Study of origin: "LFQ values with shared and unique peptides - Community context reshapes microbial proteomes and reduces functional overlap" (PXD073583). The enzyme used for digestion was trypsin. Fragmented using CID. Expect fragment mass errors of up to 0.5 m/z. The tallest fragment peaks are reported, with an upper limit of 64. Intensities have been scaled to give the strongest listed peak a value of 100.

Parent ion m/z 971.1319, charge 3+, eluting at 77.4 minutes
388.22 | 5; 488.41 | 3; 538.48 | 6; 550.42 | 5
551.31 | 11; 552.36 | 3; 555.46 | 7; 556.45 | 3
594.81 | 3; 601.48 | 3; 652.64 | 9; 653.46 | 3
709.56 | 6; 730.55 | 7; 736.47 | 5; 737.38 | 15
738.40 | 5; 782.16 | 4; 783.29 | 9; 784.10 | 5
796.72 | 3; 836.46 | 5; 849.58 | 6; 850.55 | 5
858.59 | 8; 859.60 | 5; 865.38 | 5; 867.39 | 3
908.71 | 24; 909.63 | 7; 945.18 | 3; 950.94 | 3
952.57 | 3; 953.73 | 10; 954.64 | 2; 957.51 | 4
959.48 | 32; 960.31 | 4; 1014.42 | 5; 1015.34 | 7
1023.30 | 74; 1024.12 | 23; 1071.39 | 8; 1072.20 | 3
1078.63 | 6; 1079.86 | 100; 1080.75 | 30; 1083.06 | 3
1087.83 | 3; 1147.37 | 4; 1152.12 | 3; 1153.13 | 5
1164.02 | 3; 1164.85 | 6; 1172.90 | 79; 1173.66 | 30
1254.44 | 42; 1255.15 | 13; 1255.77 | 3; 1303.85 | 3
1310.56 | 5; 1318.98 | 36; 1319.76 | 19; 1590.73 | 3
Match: QFEYWLNDSYFDDTTKQELLSIR
Estimated probability: 99%
Alternative assignments: none found
PTMs: none | Monoisotopic mass: 2910.3712 Da | Error: +0.9 ppm | Matched intensity: 58% | Backbone bonds with an ion: 14 of 22 | Source protein: Phosphoglucomutase (SAMN02745229_04039, A0A1M6G7G0) | Residues: 7-29 | Organism: Butyrivibrio fibrisolvens | Measured neutral mass: 2910.374 Da | Stretches of unproven order: Q1-F2, N7-D8, S9-Y10, F11-D12, T15-K16, L20-R23
Annotated peaks: y4 (488.41); y5 (601.48); y6 (730.55); y7 (858.59); y9 (1087.83); y10++ (594.81); y11++ (652.64); y13++ (783.29); y15++ (908.71); y17++ (1023.30); y18++ (1079.86); y19++ (1172.90); y20++ (1254.44); y21++ (1318.98); b6 (867.39); b3-NH3 (388.22); b4-NH3 (551.31); b5-NH3 (737.38); b12-H2O (1590.73); b4-NH3 isotope (552.36); y7 isotope (859.60)